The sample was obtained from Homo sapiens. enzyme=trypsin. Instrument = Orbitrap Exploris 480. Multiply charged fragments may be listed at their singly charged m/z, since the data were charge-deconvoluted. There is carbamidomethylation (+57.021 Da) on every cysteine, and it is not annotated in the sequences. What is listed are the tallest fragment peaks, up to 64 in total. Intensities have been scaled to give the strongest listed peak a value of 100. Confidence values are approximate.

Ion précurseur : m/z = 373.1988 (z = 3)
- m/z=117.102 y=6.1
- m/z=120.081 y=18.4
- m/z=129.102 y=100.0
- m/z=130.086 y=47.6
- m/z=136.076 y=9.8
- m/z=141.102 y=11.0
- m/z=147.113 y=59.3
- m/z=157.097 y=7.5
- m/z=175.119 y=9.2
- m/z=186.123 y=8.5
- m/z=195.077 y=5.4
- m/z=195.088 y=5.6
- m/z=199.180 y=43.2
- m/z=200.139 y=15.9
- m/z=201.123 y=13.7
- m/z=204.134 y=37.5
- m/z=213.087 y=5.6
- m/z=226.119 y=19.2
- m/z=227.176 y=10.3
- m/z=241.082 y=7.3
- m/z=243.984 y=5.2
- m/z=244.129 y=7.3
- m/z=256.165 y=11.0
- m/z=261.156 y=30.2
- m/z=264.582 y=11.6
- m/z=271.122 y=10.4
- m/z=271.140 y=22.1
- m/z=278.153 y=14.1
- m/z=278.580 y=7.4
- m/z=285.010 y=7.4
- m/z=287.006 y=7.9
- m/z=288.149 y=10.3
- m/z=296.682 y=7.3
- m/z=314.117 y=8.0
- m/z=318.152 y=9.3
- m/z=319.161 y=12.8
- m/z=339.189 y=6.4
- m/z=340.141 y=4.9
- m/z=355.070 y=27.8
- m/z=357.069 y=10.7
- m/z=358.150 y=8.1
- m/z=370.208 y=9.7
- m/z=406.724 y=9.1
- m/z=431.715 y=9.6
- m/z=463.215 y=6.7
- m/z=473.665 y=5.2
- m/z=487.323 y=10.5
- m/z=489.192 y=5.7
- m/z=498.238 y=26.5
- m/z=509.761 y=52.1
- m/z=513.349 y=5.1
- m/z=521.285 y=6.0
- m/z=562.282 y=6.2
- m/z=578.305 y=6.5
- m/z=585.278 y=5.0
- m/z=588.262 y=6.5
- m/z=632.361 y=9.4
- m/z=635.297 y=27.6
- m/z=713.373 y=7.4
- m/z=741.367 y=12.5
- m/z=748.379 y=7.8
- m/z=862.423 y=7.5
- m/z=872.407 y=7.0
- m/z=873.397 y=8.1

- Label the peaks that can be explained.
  {"y1-H2O": 129.102, "y1-NH3": 130.086, "Imm-Y": 136.076, "y1": 147.113, "b2": 256.165, "y2": 278.153, "y5 2+": 318.152, "b6 2+": 339.189, "int HGY": 358.150, "b3": 370.208, "y7 2+": 431.715, "int HGYM": 489.192, "y4": 498.238, "y8 2+": 509.761, "int K[Formyl]NIH": 521.285, "y5": 635.297, "y6": 748.379, "y7": 862.423}

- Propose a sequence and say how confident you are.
  VK[Formyl]NIHGYMK
Estimated confidence: 0.85
Not ruled out: none of these 0.15

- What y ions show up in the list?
  y1, y2, y4, y5, y6, y7 and y8.